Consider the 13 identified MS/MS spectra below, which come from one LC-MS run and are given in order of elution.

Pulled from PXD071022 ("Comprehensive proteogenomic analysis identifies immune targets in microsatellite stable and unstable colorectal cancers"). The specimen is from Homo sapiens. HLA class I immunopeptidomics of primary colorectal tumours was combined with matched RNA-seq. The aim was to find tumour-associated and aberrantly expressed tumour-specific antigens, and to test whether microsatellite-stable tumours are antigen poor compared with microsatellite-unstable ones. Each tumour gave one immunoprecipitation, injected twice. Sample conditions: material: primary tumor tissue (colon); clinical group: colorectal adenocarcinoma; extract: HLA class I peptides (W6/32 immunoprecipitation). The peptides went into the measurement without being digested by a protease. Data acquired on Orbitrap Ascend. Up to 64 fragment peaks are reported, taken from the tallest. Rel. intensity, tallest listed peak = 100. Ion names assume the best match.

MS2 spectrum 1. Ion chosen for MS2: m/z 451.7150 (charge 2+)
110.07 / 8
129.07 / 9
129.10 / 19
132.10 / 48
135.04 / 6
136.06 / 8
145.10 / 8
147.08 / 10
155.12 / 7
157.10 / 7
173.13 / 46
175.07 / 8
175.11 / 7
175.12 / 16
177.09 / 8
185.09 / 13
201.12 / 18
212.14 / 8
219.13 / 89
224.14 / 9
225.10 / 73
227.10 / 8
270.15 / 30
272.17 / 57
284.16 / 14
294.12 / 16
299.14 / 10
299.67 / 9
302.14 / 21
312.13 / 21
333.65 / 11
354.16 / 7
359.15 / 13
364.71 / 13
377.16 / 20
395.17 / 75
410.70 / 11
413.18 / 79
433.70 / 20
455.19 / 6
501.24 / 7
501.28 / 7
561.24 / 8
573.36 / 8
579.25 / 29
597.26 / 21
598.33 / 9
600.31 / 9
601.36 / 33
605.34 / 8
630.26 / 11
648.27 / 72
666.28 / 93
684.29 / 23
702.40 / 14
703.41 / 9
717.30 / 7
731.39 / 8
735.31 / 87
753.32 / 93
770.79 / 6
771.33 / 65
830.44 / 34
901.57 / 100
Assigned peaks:
m/z 132.10: y1
m/z 219.13: y2
m/z 225.10: b2
m/z 312.13: b3
m/z 413.18: b4
m/z 597.26: b6
m/z 299.14: b6++
m/z 684.29: b7
m/z 771.33: b8
m/z 201.12: y2-H2O
m/z 294.12: b3-H2O
m/z 395.17: b4-H2O
m/z 579.25: b6-H2O
m/z 666.28: b7-H2O
m/z 333.65: b7-H2O++
m/z 753.32: b8-H2O
m/z 377.16: b8-H2O++
m/z 147.08: internal SS-CO
m/z 157.10: internal PS-CO
m/z 175.07: internal SS
m/z 185.09: internal PS
m/z 110.07: imm. H
Interpretation: SHSTPSSSI, 99%

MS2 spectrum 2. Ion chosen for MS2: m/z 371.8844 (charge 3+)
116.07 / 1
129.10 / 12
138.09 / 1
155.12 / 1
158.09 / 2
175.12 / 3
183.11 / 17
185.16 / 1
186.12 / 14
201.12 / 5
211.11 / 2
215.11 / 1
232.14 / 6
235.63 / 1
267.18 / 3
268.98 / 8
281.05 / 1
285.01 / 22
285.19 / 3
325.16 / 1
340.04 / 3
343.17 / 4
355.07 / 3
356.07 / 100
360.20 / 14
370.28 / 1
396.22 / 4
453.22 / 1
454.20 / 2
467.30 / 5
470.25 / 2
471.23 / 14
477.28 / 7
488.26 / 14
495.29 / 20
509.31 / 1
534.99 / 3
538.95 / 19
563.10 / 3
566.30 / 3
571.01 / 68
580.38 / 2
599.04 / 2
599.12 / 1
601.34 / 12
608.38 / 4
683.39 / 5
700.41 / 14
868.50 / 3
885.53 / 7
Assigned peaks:
m/z 175.12: y1
m/z 232.14: y2
m/z 360.20: y3
m/z 488.26: y4
m/z 601.34: y5
m/z 700.41: y6
m/z 885.53: y8
m/z 158.09: y1-NH3
m/z 215.11: y2-NH3
m/z 343.17: y3-NH3
m/z 470.25: y4-H2O
m/z 471.23: y4-NH3
m/z 683.39: y6-NH3
m/z 868.50: y8-NH3
m/z 211.11: b2-H2O
m/z 396.22: b4-H2O
m/z 495.29: b5-H2O
m/z 608.38: b6-H2O
m/z 201.12: a2
m/z 285.19: internal VGK
Interpretation: EVGKVIQQGR, 99%

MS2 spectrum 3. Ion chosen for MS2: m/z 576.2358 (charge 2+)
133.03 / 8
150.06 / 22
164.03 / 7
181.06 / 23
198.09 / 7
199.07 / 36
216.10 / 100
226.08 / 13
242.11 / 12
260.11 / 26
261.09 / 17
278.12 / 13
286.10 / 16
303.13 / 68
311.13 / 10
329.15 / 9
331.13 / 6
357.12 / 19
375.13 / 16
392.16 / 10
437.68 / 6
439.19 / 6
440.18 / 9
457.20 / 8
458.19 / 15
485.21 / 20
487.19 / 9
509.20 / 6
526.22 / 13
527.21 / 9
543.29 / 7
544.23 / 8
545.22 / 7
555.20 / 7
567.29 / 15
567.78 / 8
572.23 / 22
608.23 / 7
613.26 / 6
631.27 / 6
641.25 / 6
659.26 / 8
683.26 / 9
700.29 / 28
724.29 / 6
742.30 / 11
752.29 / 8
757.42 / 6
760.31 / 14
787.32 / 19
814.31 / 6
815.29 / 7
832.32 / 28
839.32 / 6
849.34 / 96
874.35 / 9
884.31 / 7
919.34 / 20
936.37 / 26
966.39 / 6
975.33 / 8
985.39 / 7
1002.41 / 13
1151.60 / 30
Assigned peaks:
m/z 150.06: y1
m/z 278.12: y2
m/z 392.16: y3
m/z 608.23: y5
m/z 752.29: y7
m/z 849.34: y8
m/z 936.37: y9
m/z 216.10: b2
m/z 303.13: b3
m/z 457.20: b5
m/z 544.23: b6
m/z 631.27: b7
m/z 760.31: b8
m/z 874.35: b9
m/z 1002.41: b10
m/z 260.11: y2-H2O
m/z 261.09: y2-NH3
m/z 375.13: y3-NH3
m/z 832.32: y8-NH3
m/z 919.34: y9-NH3
m/z 198.09: b2-H2O
m/z 199.07: b2-NH3
m/z 286.10: b3-NH3
m/z 439.19: b5-H2O
m/z 440.18: b5-NH3
m/z 526.22: b6-H2O
m/z 527.21: b6-NH3
m/z 613.26: b7-H2O
m/z 742.30: b8-H2O
m/z 985.39: b10-NH3
m/z 242.11: internal SPG
m/z 329.15: internal SPGS
m/z 331.13: internal SEN
m/z 458.19: internal PGSSE
m/z 572.23: internal PGSSEN
Interpretation: SQSPGSSENQM, 99%

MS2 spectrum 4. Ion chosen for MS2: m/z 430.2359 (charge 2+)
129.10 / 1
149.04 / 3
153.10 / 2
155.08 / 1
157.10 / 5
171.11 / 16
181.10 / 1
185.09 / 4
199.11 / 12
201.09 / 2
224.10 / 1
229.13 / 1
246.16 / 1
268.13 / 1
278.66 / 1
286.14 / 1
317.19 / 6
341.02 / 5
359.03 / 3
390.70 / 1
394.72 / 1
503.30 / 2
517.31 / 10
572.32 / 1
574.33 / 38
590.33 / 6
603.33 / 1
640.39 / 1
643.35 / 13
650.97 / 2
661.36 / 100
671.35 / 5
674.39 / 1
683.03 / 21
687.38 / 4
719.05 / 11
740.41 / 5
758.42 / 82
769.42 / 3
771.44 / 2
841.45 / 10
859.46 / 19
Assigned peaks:
m/z 246.16: y2
m/z 317.19: y3
m/z 517.31: y5
m/z 574.33: y6
m/z 661.36: y7
m/z 758.42: y8
m/z 199.11: b2
m/z 286.14: b3
m/z 229.13: y2-NH3
m/z 278.66: y6-H2O++
m/z 643.35: y7-H2O
m/z 740.41: y8-H2O
m/z 181.10: b2-H2O
m/z 268.13: b3-H2O
m/z 171.11: a2
m/z 859.46: precursor
m/z 157.10: internal PS-CO
m/z 185.09: internal PS
Interpretation: TPSGSLARA, 99%

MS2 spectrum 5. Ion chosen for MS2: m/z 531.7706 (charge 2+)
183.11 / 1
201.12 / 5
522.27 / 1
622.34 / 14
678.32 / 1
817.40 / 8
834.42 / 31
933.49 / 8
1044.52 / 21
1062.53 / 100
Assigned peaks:
m/z 622.34: y5
m/z 834.42: y7
m/z 933.49: y8
m/z 817.40: y7-NH3
m/z 201.12: a2
m/z 1062.53: precursor
Interpretation: EVPDAYRGR, 90%

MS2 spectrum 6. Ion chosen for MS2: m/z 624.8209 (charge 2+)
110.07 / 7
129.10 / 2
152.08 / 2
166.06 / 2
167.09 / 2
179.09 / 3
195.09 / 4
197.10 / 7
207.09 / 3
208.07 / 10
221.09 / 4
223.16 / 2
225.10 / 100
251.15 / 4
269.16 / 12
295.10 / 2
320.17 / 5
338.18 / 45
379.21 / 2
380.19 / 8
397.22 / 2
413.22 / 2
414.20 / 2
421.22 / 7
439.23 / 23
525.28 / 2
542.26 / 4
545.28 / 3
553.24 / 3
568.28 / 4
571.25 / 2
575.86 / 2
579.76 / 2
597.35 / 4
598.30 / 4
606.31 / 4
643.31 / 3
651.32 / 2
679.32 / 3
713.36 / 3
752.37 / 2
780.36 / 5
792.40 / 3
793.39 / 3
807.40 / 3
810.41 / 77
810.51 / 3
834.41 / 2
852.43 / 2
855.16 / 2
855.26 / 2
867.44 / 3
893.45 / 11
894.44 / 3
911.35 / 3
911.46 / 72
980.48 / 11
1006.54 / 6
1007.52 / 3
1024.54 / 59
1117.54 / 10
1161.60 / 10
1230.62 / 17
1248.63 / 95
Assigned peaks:
m/z 269.16: y2
m/z 397.22: y3
m/z 525.28: y4
m/z 713.36: y6
m/z 810.41: y7
m/z 911.46: y8
m/z 1024.54: y9
m/z 1161.60: y10
m/z 225.10: b2
m/z 338.18: b3
m/z 439.23: b4
m/z 980.48: b9
m/z 1117.54: b10
m/z 251.15: y2-H2O
m/z 379.21: y3-H2O
m/z 380.19: y3-NH3
m/z 792.40: y7-H2O
m/z 793.39: y7-NH3
m/z 893.45: y8-H2O
m/z 894.44: y8-NH3
m/z 1006.54: y9-H2O
m/z 1007.52: y9-NH3
m/z 207.09: b2-H2O
m/z 320.17: b3-H2O
m/z 421.22: b4-H2O
m/z 834.41: b8-H2O
m/z 197.10: a2
m/z 1248.63: precursor
m/z 414.20: internal PSTQ
m/z 542.26: internal PSTQQ
m/z 679.32: internal PSTQQH
m/z 110.07: imm. H
Interpretation: SHITPSTQQHL, 99%

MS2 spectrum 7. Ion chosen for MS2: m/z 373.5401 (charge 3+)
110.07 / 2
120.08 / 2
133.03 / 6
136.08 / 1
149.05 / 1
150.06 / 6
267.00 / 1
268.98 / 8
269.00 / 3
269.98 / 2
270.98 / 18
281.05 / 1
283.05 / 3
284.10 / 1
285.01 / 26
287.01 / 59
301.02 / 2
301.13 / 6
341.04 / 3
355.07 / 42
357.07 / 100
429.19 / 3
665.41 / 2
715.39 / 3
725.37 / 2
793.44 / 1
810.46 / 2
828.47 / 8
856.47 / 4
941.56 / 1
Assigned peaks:
m/z 150.06: y1
m/z 301.13: b2
m/z 429.19: b3
m/z 856.47: b7
m/z 725.37: b6-H2O
m/z 828.47: a7
m/z 110.07: imm. H
m/z 136.08: imm. Y
Interpretation: YHQKSVLIM, 90%

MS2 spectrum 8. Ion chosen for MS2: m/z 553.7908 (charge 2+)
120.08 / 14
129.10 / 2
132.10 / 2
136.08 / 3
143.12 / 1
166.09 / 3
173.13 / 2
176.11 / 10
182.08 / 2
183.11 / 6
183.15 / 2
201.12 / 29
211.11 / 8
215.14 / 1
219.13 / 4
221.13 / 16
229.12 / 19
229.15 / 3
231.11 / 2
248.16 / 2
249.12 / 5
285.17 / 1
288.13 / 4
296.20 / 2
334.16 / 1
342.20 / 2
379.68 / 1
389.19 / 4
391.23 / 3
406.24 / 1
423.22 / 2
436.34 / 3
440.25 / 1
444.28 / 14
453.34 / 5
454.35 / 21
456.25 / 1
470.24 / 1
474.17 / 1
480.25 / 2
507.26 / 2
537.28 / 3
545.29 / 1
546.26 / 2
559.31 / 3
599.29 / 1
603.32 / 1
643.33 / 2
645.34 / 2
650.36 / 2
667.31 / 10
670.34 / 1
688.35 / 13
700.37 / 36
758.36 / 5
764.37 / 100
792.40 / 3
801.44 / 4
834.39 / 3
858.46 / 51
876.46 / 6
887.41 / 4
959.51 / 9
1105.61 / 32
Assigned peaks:
m/z 248.16: y2
m/z 444.28: y4
m/z 559.31: y5
m/z 688.35: y6
m/z 801.44: y7
m/z 858.46: y8
m/z 959.51: y9
m/z 480.25: y9++
m/z 249.12: b2
m/z 129.10: y1-H2O
m/z 670.34: y6-H2O
m/z 231.11: b2-H2O
m/z 288.13: b3-H2O
m/z 221.13: a2
m/z 120.08: imm. F
Interpretation: FTGIEDPVTK, 99%

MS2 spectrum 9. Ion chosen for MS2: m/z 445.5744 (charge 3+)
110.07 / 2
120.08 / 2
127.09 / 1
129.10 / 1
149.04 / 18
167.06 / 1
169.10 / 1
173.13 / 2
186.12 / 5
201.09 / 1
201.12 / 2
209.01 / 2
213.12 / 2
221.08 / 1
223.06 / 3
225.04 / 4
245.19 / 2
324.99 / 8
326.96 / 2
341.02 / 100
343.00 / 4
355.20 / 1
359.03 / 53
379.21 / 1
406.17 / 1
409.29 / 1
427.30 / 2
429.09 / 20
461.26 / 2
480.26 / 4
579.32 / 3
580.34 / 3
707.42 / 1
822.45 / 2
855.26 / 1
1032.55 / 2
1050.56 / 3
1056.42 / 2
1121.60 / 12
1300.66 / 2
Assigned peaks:
m/z 379.21: y3
m/z 480.26: y4
m/z 579.32: y5
m/z 707.42: y6
m/z 822.45: y7
m/z 461.26: y8++
m/z 1050.56: y9
m/z 1121.60: y10
m/z 1032.55: y9-H2O
m/z 186.12: a2
m/z 120.08: imm. F
Interpretation: NVAEVDKVTGRF, 90%

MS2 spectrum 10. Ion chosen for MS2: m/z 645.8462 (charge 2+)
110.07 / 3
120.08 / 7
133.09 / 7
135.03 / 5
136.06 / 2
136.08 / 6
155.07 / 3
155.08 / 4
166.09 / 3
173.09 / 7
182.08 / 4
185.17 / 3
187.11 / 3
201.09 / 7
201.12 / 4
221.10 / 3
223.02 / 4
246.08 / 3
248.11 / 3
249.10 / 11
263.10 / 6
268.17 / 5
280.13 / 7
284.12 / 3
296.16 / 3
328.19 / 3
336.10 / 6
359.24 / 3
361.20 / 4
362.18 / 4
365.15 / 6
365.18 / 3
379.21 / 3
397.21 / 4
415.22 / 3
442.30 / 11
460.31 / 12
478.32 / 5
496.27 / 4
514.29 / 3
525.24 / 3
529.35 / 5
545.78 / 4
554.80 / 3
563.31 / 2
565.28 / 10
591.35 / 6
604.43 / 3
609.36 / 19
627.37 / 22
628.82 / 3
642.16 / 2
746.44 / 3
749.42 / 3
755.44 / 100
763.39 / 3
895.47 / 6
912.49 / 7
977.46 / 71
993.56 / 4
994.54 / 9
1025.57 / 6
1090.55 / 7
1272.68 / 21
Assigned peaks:
m/z 166.09: y1
m/z 280.13: y2
m/z 749.42: y6
m/z 1025.57: y8
m/z 379.21: b3
m/z 912.49: b7
m/z 563.31: b9++
m/z 263.10: y2-NH3
m/z 248.11: b2-H2O
m/z 249.10: b2-NH3
m/z 361.20: b3-H2O
m/z 362.18: b3-NH3
m/z 525.24: b4-NH3
m/z 895.47: b7-NH3
m/z 993.56: b8-H2O
m/z 994.54: b8-NH3
m/z 554.80: b9-NH3++
m/z 110.07: imm. H
m/z 120.08: imm. F
m/z 136.08: imm. Y
Interpretation: QHIYKEIVNF, 99%

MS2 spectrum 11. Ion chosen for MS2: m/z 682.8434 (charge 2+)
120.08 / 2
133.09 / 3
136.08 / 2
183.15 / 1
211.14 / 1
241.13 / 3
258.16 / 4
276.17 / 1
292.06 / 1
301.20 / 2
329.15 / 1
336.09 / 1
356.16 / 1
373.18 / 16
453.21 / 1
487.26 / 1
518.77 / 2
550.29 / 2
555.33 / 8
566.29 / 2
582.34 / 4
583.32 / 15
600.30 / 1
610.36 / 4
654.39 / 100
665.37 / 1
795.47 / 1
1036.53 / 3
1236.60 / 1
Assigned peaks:
m/z 329.15: y2
m/z 1236.60: y9
m/z 550.29: b4
m/z 1036.53: b8
m/z 518.77: b8++
m/z 600.30: b9++
m/z 120.08: imm. F
m/z 136.08: imm. Y
Interpretation: KHFHPLFEYF, 90%

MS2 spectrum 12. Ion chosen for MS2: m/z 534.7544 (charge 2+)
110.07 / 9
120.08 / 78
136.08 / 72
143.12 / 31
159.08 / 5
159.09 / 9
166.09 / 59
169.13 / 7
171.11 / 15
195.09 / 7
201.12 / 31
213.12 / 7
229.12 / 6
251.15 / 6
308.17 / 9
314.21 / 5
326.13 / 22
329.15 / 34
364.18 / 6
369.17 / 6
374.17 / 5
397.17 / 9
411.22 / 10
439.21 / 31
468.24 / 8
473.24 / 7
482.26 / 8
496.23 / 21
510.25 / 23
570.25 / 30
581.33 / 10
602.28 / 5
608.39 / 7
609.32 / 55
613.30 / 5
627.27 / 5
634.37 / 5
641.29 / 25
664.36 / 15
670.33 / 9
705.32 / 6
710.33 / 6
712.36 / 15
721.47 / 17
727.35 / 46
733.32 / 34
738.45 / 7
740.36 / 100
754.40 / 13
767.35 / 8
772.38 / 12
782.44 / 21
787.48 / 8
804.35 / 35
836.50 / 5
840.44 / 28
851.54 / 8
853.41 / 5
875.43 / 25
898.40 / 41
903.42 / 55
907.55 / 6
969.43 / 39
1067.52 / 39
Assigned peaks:
m/z 166.09: y1
m/z 329.15: y2
m/z 710.33: y5
m/z 767.35: y6
m/z 898.40: y7
m/z 969.43: y8
m/z 171.11: b2
m/z 496.23: b5
m/z 609.32: b6
m/z 740.36: b7
m/z 903.42: b8
m/z 143.12: a2
m/z 468.24: a5
m/z 581.33: a6
m/z 712.36: a7
m/z 875.43: a8
m/z 195.09: internal GH
m/z 251.15: internal HI
m/z 308.17: internal GHI
m/z 326.13: internal MGH
m/z 397.17: internal AMGH
m/z 439.21: internal MGHI
m/z 110.07: imm. H
m/z 120.08: imm. F
m/z 136.08: imm. Y
Interpretation: VAMGHIMYF, 99%

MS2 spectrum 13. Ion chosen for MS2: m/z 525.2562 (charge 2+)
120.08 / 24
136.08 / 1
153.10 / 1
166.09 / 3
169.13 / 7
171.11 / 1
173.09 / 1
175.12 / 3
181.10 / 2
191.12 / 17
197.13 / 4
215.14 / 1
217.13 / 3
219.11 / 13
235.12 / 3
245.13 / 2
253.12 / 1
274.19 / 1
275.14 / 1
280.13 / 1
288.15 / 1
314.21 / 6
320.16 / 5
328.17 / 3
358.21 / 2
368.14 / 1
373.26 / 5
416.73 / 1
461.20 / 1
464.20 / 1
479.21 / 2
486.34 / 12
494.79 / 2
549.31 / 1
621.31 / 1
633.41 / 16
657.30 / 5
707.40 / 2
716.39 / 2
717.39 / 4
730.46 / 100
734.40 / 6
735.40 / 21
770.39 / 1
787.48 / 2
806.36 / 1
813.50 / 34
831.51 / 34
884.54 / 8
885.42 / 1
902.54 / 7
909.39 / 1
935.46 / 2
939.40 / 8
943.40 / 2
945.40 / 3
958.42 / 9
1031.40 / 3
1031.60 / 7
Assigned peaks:
m/z 166.09: y1
m/z 280.13: y2
m/z 657.30: b6
m/z 770.39: b7
m/z 120.08: imm. F
Interpretation: THFGDVLNF, 90%
Likely co-fragmented peptide: FATPFLVVR/2 at m/z 525.31, with y1 175.12, b2 219.11, y2 274.19, b3 320.16, y3 373.26, y4 486.34, y5 633.41, y6 730.46, y7 831.51, y8 902.54